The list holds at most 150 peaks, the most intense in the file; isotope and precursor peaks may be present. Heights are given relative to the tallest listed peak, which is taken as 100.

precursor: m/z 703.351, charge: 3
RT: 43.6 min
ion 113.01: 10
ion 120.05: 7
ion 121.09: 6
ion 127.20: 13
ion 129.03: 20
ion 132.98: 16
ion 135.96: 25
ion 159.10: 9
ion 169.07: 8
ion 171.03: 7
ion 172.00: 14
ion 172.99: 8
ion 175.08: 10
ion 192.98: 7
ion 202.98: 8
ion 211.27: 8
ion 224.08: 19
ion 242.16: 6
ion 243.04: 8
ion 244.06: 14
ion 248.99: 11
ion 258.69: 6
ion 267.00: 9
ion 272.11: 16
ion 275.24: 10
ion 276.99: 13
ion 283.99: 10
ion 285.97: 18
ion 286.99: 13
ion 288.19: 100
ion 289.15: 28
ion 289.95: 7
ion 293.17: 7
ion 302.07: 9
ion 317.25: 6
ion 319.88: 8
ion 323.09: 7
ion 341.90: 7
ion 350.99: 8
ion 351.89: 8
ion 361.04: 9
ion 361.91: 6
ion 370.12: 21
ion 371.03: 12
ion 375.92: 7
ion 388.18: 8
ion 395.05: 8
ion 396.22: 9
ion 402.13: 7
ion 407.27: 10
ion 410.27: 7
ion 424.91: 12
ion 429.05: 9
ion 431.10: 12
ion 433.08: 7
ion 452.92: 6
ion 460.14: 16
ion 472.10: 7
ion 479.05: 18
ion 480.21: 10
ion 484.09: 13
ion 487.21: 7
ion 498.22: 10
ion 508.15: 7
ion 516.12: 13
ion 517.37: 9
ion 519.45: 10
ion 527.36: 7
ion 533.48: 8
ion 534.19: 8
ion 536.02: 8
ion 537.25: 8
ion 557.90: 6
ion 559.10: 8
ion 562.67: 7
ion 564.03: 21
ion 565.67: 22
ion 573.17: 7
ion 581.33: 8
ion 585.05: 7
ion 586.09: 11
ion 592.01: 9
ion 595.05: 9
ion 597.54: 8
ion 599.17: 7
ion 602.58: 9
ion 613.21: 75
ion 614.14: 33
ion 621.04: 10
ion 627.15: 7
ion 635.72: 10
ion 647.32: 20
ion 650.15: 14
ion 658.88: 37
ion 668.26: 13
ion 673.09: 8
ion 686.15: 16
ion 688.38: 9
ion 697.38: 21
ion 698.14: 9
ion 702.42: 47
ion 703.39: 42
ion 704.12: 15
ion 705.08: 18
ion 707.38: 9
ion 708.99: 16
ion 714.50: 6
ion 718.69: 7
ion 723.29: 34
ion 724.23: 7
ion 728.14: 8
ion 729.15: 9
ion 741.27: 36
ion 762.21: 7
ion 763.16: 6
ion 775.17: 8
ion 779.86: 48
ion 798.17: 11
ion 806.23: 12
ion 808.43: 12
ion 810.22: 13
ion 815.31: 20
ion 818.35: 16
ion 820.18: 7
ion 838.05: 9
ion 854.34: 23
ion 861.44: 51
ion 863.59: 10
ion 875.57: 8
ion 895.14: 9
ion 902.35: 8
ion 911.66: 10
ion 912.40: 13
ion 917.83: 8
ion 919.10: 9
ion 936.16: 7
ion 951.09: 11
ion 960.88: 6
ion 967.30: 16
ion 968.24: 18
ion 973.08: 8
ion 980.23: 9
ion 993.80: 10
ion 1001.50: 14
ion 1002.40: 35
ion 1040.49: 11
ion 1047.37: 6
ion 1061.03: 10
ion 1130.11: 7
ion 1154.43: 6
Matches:
1. SPSELYELTC(+57.02)LIGELMPR | strong
Modified residues: carbamidomethylation on C10
Monoisotopic mass: 2107.0330 Da
Share of listed intensity explained: 9%
Observed mass: 2107.031 Da
Order not shown by the fragments: S1-L5, Y6-E7, L8-L11, I12-E14, L15-P17
Interpreted peaks:
Imm-Y 135.96
y1 175.08
a3 244.06
y2 or b3 272.11
y4 516.12
b11 2+ 647.32
b13-H2O 2+ 723.29
y13 2+ 798.17
b7 806.23
y7 815.31
y15 2+ or b16 2+ 919.10

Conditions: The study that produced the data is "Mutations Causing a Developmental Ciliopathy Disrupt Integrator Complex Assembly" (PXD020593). The study's record names Drosophila melanogaster and Homo sapiens. The sample: strain: S2. Protease for the digest: trypsin. Data were collected on Orbitrap Fusion. The fragment scans are low resolution (about ±0.5 m/z).